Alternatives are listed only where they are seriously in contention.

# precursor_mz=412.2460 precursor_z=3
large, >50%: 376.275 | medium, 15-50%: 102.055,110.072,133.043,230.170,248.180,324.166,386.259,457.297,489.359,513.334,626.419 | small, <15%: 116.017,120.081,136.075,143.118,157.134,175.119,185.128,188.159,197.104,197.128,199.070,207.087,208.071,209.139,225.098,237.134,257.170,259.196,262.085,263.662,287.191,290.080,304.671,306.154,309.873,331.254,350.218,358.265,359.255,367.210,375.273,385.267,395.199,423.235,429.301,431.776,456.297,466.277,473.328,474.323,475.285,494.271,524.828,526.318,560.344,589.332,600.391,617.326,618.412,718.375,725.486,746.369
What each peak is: y1 +K(+229.16) = 376.275; y2 +I = 489.359; b1 +(+229.16)-G = 287.191; b2 +V = 386.259; b3 +A = 457.297; b4 +C(+57.02) = 617.326; b5 +E = 746.369; y3-H2O = 600.391; a1 = 259.196; a2 = 358.265; a3 = 429.301; a4 = 589.332; a5 = 718.375; internal C(+57.02)E-CO = 262.085; internal C(+57.02)E = 290.080; imm(E) = 102.055; imm(C(cam)) = 133.043; whole tag = 230.170
Top candidate: (+229.16)-GVAC(+57.02)EIK(+229.16) (confident)
Formula: C48[13C]8H97N11[15N]2O15S
Precursor mass error: +0.4 ppm
Explained intensity: 56%
Bonds covered: 6 of 6
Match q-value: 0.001
Source protein: Complement component C9 (C9, Q3MHN2)
Residues: 541-547
Neutral mass: 1233.716 Da
Stretches of unproven order: none

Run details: The specimen is from Bos taurus. Conditions of this sample: material: serum. The digesting enzyme was trypsin. Spectra were acquired on Q Exactive.